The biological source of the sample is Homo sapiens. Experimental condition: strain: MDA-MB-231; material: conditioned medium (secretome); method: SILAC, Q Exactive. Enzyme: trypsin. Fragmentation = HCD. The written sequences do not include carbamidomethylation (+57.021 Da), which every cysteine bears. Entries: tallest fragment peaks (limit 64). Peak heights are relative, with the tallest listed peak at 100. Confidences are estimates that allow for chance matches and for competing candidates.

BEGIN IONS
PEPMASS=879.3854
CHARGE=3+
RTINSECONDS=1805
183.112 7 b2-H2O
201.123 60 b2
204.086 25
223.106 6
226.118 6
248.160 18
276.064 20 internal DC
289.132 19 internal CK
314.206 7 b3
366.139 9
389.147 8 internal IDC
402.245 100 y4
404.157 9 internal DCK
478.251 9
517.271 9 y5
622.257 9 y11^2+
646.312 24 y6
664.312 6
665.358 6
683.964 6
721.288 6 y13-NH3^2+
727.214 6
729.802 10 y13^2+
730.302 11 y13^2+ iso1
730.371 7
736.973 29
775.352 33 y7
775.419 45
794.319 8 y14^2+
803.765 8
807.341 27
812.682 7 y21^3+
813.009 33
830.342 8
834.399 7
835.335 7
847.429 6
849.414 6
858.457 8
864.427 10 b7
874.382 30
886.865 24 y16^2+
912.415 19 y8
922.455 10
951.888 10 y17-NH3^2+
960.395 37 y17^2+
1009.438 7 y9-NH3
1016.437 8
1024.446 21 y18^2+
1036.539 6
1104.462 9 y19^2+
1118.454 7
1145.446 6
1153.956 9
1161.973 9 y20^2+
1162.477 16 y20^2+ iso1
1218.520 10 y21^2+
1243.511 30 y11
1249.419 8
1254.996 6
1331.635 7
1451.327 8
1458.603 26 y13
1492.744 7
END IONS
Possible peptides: {"SIIDCKFNAESQGCNHEEDAGVR": "99%"}
Modified residues: only the fixed ones | Error: -1.8 ppm | Explained intensity: 59% | Backbone bonds with an ion: 14 of 22 | Protein: Lysyl oxidase homolog 2 (LOXL2, Q9Y4K0) | Observed mass: 2635.134 Da
Probably mixed in: ISYGNDALM[Oxidation]PSLTETK [z=2] - y2 at 248.160, y4 at 478.251, y7 at 775.419, b8 at 834.399, y8 at 922.455